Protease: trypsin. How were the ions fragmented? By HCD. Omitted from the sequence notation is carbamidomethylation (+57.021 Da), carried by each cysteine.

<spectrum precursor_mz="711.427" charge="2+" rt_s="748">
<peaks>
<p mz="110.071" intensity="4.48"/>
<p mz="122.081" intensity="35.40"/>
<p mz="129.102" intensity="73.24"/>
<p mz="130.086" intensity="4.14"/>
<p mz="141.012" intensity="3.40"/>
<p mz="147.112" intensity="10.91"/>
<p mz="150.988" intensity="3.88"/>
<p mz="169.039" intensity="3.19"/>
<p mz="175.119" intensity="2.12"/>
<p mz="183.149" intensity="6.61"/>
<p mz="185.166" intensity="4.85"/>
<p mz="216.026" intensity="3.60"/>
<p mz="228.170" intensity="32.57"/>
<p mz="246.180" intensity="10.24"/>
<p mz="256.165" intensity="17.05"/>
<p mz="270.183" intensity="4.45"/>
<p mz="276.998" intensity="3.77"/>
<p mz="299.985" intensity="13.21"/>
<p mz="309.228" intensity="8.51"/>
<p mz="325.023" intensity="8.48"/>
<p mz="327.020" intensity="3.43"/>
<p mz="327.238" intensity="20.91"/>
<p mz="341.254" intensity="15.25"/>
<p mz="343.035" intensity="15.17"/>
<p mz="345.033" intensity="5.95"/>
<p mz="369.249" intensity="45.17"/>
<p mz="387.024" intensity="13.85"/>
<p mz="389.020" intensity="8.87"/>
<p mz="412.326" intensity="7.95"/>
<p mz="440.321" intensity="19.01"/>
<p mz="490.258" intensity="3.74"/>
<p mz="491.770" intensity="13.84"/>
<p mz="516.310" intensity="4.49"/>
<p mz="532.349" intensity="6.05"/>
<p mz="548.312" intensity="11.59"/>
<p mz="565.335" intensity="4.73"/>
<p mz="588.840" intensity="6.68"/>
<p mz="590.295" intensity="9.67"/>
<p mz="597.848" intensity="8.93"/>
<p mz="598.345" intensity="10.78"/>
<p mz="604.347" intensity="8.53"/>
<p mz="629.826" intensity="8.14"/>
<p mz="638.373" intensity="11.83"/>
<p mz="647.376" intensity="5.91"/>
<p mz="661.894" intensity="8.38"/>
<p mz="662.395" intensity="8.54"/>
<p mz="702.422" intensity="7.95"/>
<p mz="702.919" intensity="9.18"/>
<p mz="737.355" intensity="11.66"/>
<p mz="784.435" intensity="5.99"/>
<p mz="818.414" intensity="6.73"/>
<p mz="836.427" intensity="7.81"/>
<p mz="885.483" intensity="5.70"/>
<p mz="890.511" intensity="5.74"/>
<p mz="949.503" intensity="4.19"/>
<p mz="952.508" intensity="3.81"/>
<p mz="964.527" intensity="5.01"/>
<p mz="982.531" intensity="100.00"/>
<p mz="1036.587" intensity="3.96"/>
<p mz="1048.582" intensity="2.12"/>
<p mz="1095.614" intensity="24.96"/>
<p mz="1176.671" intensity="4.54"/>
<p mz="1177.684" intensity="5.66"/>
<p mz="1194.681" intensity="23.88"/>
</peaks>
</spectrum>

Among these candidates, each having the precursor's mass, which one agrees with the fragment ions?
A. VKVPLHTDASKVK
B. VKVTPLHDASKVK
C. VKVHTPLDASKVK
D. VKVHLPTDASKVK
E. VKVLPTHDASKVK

E, i.e. VKVLPTHDASKVK.

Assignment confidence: 99%
Peaks accounted for: 147.112 -> y1; 246.180 -> y2; 532.349 -> y5; 647.376 -> y6; 784.435 -> y7; 885.483 -> y8; 982.531 -> y9; 491.770 -> y9^2+; 1095.614 -> y10; 548.312 -> y10^2+; 1194.681 -> y11; 597.848 -> y11^2+; 661.894 -> y12^2+; 228.170 -> b2; 327.238 -> b3; 440.321 -> b4; 890.511 -> b8; 1048.582 -> b10; 1176.671 -> b11; 588.840 -> b11^2+; 638.373 -> b12^2+; 129.102 -> y1-H2O; 130.086 -> y1-NH3; 964.527 -> y9-H2O; 309.228 -> b3-H2O; 412.326 -> a4; 702.422 -> prec-H2O^2+; 702.919 -> prec-NH3^2+; 341.254 -> internal-KVL; 110.071 -> imm. H; 598.345 -> y11^2+ isotope; 662.395 -> y12^2+ isotope; 1177.684 -> b11 isotope